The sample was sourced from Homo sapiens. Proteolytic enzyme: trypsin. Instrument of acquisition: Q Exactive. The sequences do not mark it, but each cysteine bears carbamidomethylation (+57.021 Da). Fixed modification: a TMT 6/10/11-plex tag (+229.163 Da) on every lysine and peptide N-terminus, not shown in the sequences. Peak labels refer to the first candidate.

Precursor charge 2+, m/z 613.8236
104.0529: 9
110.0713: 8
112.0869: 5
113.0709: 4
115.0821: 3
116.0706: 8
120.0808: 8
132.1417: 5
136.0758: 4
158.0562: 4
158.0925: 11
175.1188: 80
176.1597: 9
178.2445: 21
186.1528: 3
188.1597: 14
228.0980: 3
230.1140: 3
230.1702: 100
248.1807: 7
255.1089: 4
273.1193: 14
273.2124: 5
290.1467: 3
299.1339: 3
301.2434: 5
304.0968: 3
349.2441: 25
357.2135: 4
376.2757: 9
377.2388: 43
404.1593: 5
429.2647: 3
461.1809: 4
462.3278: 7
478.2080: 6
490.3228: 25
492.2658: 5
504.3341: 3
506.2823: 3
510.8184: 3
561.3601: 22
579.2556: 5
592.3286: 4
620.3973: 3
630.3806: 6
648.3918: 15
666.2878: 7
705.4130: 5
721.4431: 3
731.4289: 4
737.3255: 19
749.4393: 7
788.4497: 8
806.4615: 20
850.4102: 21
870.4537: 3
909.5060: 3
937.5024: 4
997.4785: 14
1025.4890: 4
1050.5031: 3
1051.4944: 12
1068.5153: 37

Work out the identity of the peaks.
tag ion = 230.1702 | y1 = 175.1188 | b1 = 377.2388 | b2 = 490.3228 | a1 = 349.2441 | b3 = 561.3601 | y8 = 850.4102 | b6 = 806.4615 | y7 = 737.3255 | b4 = 648.3918 | y2-NH3 = 273.1193 | y1-NH3 = 158.0925 | immonium M = 104.0529 | immonium F = 120.0808 | b6-H2O = 788.4497 | b5 = 749.4393 | a2 = 462.3278 | y6 = 666.2878 | b4-H2O = 630.3806 | y4 = 478.2080 | y5 = 579.2556 | immonium R-NH3 = 112.0869 | y3-NH3 = 404.1593 | b5-H2O = 731.4289 | y4-NH3 = 461.1809 | b7 = 937.5024 | a5 = 721.4431 | a7 = 909.5060 | a4 = 620.3973 | GMD internal = 304.0968 | y2 = 290.1467

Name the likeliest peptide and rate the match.
FIASTGMDR
Assignment confidence: almost certain, 99%
Lower-ranked matches: none close

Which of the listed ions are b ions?
b1, b2, b3, b4, b5, b6 and b7.